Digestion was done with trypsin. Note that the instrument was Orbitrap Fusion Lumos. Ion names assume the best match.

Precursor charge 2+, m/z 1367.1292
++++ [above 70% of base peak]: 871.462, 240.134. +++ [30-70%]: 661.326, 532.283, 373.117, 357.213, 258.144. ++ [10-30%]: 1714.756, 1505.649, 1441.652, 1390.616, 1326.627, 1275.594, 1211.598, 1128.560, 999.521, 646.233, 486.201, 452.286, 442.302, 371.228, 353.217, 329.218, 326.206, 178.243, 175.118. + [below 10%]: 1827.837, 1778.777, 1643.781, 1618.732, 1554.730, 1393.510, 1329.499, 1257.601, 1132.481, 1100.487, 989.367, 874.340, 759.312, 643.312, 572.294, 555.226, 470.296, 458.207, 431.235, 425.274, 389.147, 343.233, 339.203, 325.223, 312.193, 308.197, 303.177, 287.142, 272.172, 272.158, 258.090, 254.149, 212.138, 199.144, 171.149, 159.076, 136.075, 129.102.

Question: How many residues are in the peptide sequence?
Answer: The peptide has 23 residues.

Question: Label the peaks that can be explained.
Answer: y1 +R 175.118, y2 +Q 303.177, y3 +Q 431.235, y4 +T 532.283, y5 +E 661.326, y7 +PI 871.462, y8 +Q 999.521, y9 +E 1128.560, y10 +M(+15.99) 1275.594, y11 +D 1390.616, y12 +D 1505.649, y13 +L 1618.732, y14 +C(+57.02) 1778.777, y18^2+ 1132.481, b2 +GT 159.076, b3 +V 258.144, b4 +V 357.213, b5 +L 470.296, y5-18 643.312, y10-64 1211.598, y11-64 1326.627, y12-64 1441.652, y13-64 1554.730, y14-64 1714.756, y18-64^2+ 1100.487, b3-18 240.134, b4-18 339.203, b5-18 452.286, a4 329.218, a5 442.302, VV-28 internal 171.149, VV internal 199.144, PC(+57.02) internal 258.090, PC(+57.02)D internal 373.117, C(+57.02)DL internal 389.147, LPC(+57.02)D internal 486.201, PC(+57.02)DLC(+57.02) internal 646.233, PC(+57.02)DLC(+57.02)L internal 759.312

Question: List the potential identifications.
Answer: GTVVLPC(+57.02)DLC(+57.02)LDDM(+15.99)EQPIETQQR
Estimated probability: 99%

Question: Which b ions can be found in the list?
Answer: b2, b3, b4 and b5.

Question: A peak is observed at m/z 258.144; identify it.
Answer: m/z: 258.144 | Ion: b3 | Description: the first 3 residues (GTV), charge 1+

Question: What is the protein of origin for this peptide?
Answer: Protein in cluster with ribosomal protein L32p (PI172_0598, A0AAD1BHW8), residues 64 to 86 (not unique: other genes encoding it, 6).

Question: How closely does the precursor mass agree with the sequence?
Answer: The expected m/z is 1367.1301, making the error -0.6 ppm.